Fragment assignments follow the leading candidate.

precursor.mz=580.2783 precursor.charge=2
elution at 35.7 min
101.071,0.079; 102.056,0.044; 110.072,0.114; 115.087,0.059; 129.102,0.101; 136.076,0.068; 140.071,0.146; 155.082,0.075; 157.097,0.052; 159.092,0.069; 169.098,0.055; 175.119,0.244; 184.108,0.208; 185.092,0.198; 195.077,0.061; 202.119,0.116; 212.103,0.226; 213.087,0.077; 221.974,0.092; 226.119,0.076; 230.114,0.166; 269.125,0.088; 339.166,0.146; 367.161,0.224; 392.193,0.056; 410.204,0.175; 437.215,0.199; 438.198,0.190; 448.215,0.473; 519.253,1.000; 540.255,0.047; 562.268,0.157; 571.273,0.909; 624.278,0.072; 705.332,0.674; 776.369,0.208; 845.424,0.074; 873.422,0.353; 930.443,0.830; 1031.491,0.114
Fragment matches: y1 (175.119), y4 (448.215), y5 (519.253), y6 (705.332), y7 (776.369), y8 (873.422), y8(2+) (437.215), y9 (930.443), y10 (1031.491), b2 (230.114), b2-H2O (212.103), b2-NH3 (213.087), b3-H2O (269.125), b4-NH3 (367.161), b5-NH3 (438.198), b6-NH3 (624.278), a1 (101.071), a2 (202.119), precursor-H2O(2+) (571.273), internal GP (155.082), internal PA (169.098), internal GPA (226.119), Imm-E (102.056), Imm-W (159.092)
Possible peptides: {"QTGPAWAGSER": 0.99}
Mods: none
Formula: C49H74N16O17
Theoretical neutral mass: 1158.5418 Da
Precursor mass error: +0.2 ppm
Share of listed intensity explained: 79%
Bonds covered: 8 of 10
Organism: Homo sapiens
Measured neutral mass: 1158.542 Da
Residues whose order the peaks leave open: G8-E10

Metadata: The analysed material came from Homo sapiens. Sample details: material: bladder tissue; method: LC-MS/MS, Q Exactive HF. Fragmentation = HCD.